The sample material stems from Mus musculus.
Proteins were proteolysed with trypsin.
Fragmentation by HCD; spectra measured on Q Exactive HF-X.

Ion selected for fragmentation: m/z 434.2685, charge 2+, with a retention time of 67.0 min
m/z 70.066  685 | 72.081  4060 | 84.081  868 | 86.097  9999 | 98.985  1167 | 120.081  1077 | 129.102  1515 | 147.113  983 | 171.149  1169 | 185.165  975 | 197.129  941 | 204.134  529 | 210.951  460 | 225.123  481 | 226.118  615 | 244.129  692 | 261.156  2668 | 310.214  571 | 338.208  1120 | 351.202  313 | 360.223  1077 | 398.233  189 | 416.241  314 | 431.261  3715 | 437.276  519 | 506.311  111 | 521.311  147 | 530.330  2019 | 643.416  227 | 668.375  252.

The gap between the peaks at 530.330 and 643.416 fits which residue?
Delta = 113.086; match: leucine or isoleucine (L/I) (residue mass 113.084).

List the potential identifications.
(pyro)-QLIVLGNK
Match probability: 99%

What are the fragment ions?
72.081	imm. V
84.081	imm. K-NH3
86.097	imm. L/I
129.102	y1-H2O
147.113	y1
197.129	a2
225.123	b2
244.129	y2-NH3
261.156	y2
310.214	a3
338.208	b3
431.261	y4
437.276	b4
530.330	y5
643.416	y6